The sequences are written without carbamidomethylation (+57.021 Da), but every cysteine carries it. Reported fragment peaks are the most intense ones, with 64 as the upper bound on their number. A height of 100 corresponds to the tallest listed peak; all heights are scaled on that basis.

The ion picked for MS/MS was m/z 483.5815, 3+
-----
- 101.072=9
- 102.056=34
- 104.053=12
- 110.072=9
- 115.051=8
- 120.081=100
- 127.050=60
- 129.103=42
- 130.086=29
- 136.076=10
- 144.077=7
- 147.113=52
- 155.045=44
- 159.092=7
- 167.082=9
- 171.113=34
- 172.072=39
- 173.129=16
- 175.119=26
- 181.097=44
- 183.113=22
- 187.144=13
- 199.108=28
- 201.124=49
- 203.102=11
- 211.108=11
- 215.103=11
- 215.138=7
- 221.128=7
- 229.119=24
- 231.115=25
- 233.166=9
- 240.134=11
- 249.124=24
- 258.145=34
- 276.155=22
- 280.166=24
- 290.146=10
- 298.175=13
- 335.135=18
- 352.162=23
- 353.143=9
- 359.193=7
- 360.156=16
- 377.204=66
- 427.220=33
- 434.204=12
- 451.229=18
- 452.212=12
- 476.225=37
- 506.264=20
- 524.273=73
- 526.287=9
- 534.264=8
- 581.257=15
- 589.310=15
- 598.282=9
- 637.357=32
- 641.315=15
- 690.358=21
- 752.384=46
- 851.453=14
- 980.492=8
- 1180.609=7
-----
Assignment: GNPTVEVDLFTEK
Estimated confidence: confident
Modifications: none
Chemical formula: C64H101N15O23
Theoretical neutral mass: 1447.7195 Da
Intensity explained: 77%
Neutral mass: 1447.723 Da
Stretches of unproven order: G1-N2, T4-V5
Fragment assignments:
-----
- 101.072=9 ?
- 102.056=34 E immonium
- 104.053=12 ?
- 110.072=9 ?
- 115.051=8 ?
- 120.081=100 F immonium
- 127.050=60 ?
- 129.103=42 y1-H2O
- 130.086=29 y1-NH3
- 136.076=10 ?
- 144.077=7 a2
- 147.113=52 y1
- 155.045=44 b2-NH3
- 159.092=7 ?
- 167.082=9 ?
- 171.113=34 PT-CO internal
- 172.072=39 b2
- 173.129=16 TV-CO internal
- 175.119=26 ?
- 181.097=44 PT-H2O internal
- 183.113=22 TV-H2O internal
- 187.144=13 ?
- 199.108=28 PT internal
- 201.124=49 TV internal
- 203.102=11 ?
- 211.108=11 VE-H2O internal
- 215.103=11 VD internal
- 215.138=7 ?
- 221.128=7 FT-CO internal
- 229.119=24 VE internal
- 231.115=25 FT-H2O internal
- 233.166=9 ?
- 240.134=11 ?
- 249.124=24 FT internal
- 258.145=34 y2-H2O
- 276.155=22 y2
- 280.166=24 PTV-H2O internal
- 290.146=10 ?
- 298.175=13 PTV internal
- 335.135=18 ?
- 352.162=23 b4-H2O
- 353.143=9 b4-NH3
- 359.193=7 y3-H2O
- 360.156=16 ?
- 377.204=66 y3
- 427.220=33 PTVE internal
- 434.204=12 ?
- 451.229=18 b5-H2O
- 452.212=12 b5-NH3
- 476.225=37 ?
- 506.264=20 y4-H2O
- 524.273=73 y4
- 526.287=9 PTVEV internal
- 534.264=8 ?
- 581.257=15 b6-NH3
- 589.310=15 ?
- 598.282=9 b6
- 637.357=32 y5
- 641.315=15 PTVEVD internal
- 690.358=21 ?
- 752.384=46 y6
- 851.453=14 y7
- 980.492=8 y8
- 1180.609=7 y10
-----

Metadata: The digest was prepared with trypsin. Note that fragmentation was by HCD.